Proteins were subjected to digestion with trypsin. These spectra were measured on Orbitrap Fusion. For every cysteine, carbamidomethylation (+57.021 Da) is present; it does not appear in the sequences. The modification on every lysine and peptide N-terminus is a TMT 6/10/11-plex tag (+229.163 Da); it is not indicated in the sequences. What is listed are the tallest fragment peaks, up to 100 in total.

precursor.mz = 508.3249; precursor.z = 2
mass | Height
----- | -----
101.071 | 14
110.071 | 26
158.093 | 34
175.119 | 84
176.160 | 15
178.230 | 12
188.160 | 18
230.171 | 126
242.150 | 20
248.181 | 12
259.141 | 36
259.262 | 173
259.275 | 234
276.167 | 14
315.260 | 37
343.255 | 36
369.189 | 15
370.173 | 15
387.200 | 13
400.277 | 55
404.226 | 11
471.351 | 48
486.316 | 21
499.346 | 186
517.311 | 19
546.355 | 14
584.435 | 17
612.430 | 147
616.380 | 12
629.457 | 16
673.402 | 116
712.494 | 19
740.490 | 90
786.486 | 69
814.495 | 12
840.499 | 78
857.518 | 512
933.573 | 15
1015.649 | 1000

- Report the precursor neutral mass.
  Mass (neutral) 1014.635 Da, computed as (m/z − 1.00728) × 2.

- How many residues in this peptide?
  A total of 7 residues.

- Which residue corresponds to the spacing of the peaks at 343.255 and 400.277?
  Subtraction gives 57.022, which matches the residue mass of glycine (G) (57.021).

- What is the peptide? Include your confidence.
  LGVLQTR 0.99

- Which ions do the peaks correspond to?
    101.071 immonium Q
  158.093 y1-NH3
  175.119 y1
  230.171 whole tag
  259.141 y2-NH3
  276.167 y2
  315.260 a1
  343.255 b1
  387.200 y3-NH3
  400.277 b2
  404.226 y3
  471.351 a3
  499.346 b3
  517.311 y4
  584.435 a4
  612.430 b4
  616.380 y5
  673.402 y6
  712.494 a5
  740.490 b5
  1015.649 precursor

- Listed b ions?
  b1, b2, b3, b4 and b5.